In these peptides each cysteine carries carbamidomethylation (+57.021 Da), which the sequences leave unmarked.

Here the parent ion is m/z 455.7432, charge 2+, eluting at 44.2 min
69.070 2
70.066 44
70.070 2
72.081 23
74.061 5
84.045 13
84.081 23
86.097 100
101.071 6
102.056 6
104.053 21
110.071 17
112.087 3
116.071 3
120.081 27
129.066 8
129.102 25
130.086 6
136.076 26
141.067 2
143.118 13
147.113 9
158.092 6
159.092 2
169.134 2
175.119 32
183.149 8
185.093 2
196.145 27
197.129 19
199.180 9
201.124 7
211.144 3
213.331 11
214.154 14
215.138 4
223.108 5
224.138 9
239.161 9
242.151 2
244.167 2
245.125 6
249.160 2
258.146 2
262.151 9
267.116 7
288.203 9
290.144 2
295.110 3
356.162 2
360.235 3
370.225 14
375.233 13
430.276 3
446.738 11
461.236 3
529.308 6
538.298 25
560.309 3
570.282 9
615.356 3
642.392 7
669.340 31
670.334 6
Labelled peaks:
175.119: y1 +R
262.151: y2 +S
375.233: y3 +L
538.298: y4 +Y
669.340: y5 +M
242.151: b2 +QI
158.092: y1-NH3
245.125: y2-NH3
224.138: b2-H2O
356.162: b3-NH3
101.071: a1
214.154: a2
446.738: parent-H2O(2+)
201.124: int LS
267.116: int MY-CO
295.110: int MY
84.045: immonium Q-NH3
86.097: immonium L/I
104.053: immonium M
112.087: immonium R-NH3
136.076: immonium Y
Call: QIMYLSR (secure, 99%)
Monoisotopic mass: 909.4742 Da | Backbone bonds with an ion: 5 of 6 | Source protein: TLDc domain-containing protein (DPMN_156845, A0A9D4FT26) | Protein's organism: Dreissena polymorpha | Residues the ladder does not order: Q1-I2

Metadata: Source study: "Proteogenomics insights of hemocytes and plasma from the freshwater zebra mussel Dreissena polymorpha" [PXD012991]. This sample is of Dreissena polymorpha origin. The protease here was trypsin. The experiment used Q Exactive as its mass spectrometer.